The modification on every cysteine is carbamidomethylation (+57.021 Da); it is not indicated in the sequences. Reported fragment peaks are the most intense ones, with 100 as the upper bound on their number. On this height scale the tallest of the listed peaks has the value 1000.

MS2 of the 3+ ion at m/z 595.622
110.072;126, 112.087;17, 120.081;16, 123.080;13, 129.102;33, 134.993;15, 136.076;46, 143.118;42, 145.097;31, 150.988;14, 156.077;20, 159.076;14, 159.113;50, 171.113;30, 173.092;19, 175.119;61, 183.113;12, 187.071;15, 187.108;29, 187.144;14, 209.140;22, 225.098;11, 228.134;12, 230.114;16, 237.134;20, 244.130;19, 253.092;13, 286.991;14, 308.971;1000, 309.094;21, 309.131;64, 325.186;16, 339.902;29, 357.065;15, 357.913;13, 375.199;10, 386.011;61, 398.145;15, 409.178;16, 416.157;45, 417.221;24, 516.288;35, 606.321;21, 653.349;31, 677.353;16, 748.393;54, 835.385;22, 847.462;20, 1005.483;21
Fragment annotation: Imm-H (110.07); Imm-R-NH3 (112.09); Imm-Y (136.08); y1 (175.12); b3-H2O (398.15); b3 (416.16); y3 (417.22); y4 (516.29); y5 (653.35)
ID: YDHVAVGTGTMHVNQR
Posterior probability: 0.90
Mods: none
Calculated monoisotopic mass: 1783.8424 Da
Protein match: Geranylgeranyl reductase (Synpcc7942_0385, Q31RA2)
Residues: 258-273
Taxon: Synechococcus elongatus
Measured neutral mass: 1783.844 Da

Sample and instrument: The sample was taken from Synechococcus elongatus PCC 7942 = FACHB-805. Sample details: strain: PCC 7942; material: cells; genotype: sucrose export strain (CscB-SPS); extract: streptavidin-enriched biotinylated proteins; comparison: NblS-APEX2 bait versus parent strain without fusion. Proteolysis: trypsin. Mass spectrometer used: Q Exactive. Processing: isotope clusters collapsed and converted to charge 1; other peaks left as measured.